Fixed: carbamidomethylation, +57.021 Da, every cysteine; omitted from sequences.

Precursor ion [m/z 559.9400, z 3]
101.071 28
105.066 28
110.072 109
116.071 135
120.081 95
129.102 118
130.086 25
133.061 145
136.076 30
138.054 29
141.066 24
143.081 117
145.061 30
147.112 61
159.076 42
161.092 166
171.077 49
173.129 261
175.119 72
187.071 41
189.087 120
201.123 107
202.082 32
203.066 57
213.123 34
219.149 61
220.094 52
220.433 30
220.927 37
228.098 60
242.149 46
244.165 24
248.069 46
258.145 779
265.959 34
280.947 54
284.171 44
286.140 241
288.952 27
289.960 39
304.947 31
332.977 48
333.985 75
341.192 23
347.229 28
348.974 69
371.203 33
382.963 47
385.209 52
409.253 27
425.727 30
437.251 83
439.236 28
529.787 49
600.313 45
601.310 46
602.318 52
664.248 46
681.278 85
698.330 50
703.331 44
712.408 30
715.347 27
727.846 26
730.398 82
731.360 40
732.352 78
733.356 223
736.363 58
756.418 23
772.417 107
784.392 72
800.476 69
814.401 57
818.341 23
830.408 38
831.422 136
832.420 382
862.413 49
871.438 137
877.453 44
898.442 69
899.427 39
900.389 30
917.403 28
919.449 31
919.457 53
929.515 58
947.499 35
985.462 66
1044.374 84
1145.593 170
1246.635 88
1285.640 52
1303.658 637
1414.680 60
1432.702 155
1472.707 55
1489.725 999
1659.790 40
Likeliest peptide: STGEGTSEEAPLSTRR [99%]
Formula: C66H112N22O29 | Monoisotopic mass: 1676.7966 Da | Error: +1.0 ppm | Share of listed intensity explained: 33% | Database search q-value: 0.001 | Protein match: Immunity related GTPase cinema (Irgc, D3Z720) | Residues: 426-441 | Protein's organism: Mus musculus | Observed mass: 1676.798 Da | Order not shown by the fragments: S1-T2, A10-R15
Ion assignments:
y1 175.119
y7 800.476
y8 929.515
y9++ 529.787
y10 1145.593
y11 1246.635
y12 1303.658
y13 1432.702
y14 1489.725
b2 189.087
y6-NH3 712.408
y12-H2O 1285.640
y13-H2O 1414.680
y14-NH3 1472.707
y14-H2O++ 736.363
b2-H2O 171.077
b3-H2O 228.098
a2 161.092

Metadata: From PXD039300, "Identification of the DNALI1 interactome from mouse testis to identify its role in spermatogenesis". organism=Mus musculus. Sample conditions: material: testis; genotype: wild type; treatment: anti-DNALI1 immunoprecipitation; extract: anti-DNALI1 immunoprecipitate; method: Orbitrap Fusion HCD DDA. For digestion, trypsin was used. Fragments with a clear isotope pattern were recalculated as singly charged ions.